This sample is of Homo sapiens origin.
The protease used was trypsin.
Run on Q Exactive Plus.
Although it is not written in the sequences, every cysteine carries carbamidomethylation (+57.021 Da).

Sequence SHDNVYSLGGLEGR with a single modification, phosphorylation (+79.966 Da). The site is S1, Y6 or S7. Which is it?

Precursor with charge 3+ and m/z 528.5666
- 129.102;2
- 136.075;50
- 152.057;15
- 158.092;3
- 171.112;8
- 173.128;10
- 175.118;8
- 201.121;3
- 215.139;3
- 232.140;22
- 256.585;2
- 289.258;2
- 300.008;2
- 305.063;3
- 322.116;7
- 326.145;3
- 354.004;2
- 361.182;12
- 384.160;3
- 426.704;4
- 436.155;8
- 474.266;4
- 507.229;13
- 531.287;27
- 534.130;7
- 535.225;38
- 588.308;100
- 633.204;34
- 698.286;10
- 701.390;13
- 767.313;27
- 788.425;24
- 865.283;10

b2 at 305.063, b4 at 534.130 and b5 at 633.204: consistent with S1, not with Y6. b4 at 534.130, b5 at 633.204 and y8 at 788.425 can be matched with the modification on S1, but not with it on S7. The modified residue is S1: S(ph)HDNVYSLGGLEGR.

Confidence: confident, 99%
What each peak is:
- 588.308: y6
- 136.075: immonium Y
- 535.225: b5-H3PO4
- 633.204: b5
- 531.287: y5
- 788.425: y8
- 232.140: y2
- 701.390: y7
- 361.182: y3
- 865.283: b7-H2O
- 698.286: b6-H3PO4
- 173.128: int SL-CO
- 436.155: b4-H3PO4
- 171.112: int LG
- 175.118: y1
- 534.130: b4
- 322.116: b3-H3PO4
- 474.266: y4
- 158.092: y1-NH3
- 201.121: int SL
- 305.063: b2